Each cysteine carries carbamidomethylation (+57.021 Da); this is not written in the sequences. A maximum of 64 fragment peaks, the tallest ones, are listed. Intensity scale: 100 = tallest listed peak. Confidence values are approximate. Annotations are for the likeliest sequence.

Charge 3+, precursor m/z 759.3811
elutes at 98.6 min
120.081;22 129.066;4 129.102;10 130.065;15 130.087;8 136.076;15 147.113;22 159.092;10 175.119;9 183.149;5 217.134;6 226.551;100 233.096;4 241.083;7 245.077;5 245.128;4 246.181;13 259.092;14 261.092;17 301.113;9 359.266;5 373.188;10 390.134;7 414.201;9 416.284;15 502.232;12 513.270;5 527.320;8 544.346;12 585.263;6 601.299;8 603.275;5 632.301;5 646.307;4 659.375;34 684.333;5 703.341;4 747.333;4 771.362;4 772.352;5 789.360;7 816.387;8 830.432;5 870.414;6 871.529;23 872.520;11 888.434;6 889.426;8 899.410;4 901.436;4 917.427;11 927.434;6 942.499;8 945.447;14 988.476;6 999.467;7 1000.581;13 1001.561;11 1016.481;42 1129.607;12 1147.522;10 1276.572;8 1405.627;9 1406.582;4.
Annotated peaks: 120.08 = immonium F; 129.07 = int. GA; 129.10 = y1-18; 130.09 = y1-17; 147.11 = y1; 159.09 = immonium W; 217.13 = int. PF-28; 233.10 = int. ME-28; 241.08 = int. EE-18; 245.13 = int. PF; 246.18 = y2; 259.09 = int. EE; 261.09 = int. ME; 301.11 = int. DQG; 359.27 = y3; 373.19 = int. PFQ; 390.13 = int. MEE; 414.20 = int. DQGL; 416.28 = y4; 502.23 = int. PFQE; 527.32 = y5-17; 544.35 = y5; 601.30 = b5; 603.28 = int. PFQET; 659.38 = y6; 684.33 = b6-18; 789.36 = int. PFQETW; 870.41 = b7-18; 871.53 = y8; 888.43 = b7; 927.43 = b8-18; 945.45 = b8; 999.47 = b9-17; 1000.58 = y9; 1016.48 = b9; 1129.61 = y10; 1147.52 = b10; 1276.57 = b11; 1405.63 = b12
Match: VPFQETWGAMEELVDQGLVK
Match probability: 98%
Not ruled out: none
PTMs: none
Elemental formula: C103H158N24O32S
Calculated monoisotopic mass: 2275.1195 Da
Precursor error: +0.9 ppm
Explained intensity: 62%
Bonds covered: 13 of 19
Neutral mass: 2275.121 Da
Stretches of unproven order: V1-E5, T6-W7, L13-V14

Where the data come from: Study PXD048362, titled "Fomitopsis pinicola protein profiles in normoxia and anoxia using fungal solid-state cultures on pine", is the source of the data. The analysed material came from Fomitopsis pinicola. Protein digestion was performed with trypsin. Spectrometer: Orbitrap Exploris 480.